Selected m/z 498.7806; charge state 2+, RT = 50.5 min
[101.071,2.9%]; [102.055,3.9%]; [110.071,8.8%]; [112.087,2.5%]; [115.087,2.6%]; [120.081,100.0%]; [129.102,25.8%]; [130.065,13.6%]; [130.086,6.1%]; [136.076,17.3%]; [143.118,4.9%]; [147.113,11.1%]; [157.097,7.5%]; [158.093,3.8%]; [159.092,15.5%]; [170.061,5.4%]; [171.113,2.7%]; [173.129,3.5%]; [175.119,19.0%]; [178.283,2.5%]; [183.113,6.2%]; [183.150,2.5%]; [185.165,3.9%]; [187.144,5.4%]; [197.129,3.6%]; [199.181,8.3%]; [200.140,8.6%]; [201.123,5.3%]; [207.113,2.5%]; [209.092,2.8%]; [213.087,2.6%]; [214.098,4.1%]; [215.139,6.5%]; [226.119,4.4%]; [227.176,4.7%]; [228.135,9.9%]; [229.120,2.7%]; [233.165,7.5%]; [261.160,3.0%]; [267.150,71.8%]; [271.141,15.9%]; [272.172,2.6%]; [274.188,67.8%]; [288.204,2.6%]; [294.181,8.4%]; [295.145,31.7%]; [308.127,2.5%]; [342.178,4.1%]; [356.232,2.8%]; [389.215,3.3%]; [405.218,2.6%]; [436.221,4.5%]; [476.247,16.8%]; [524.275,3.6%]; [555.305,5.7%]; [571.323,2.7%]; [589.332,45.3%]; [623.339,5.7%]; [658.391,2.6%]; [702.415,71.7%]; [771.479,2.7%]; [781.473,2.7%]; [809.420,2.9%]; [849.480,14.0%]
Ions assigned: 112.087 -> Imm-R-NH3, 120.081 -> Imm-F, 158.093 -> y1-NH3, 173.129 -> int(LS-CO), 175.119 -> y1, 183.113 -> int(LS-H2O), 199.181 -> int(IL-CO), 201.123 -> int(LS), 227.176 -> int(IL), 233.165 -> int(FI-CO), 261.160 -> int(FI), 267.150 -> a2, 274.188 -> y2, 295.145 -> b2, 389.215 -> y3, 476.247 -> y4, 571.323 -> y5-H2O, 589.332 -> y5, 702.415 -> y6, 849.480 -> y7
Best candidate: FFILSDVR [99%]
Chemical formula: C48H73N11O12; Calculated mass: 995.5440 Da; Precursor error: +2.6 ppm; Share of listed intensity explained: 65%; Bond coverage: 7 of 7; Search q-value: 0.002; Neutral mass: 995.547 Da; Order not shown by the fragments: none

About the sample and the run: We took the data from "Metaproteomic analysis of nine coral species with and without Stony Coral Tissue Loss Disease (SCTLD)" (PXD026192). Digestion of the proteins employed trypsin. The data come from Orbitrap Fusion Lumos.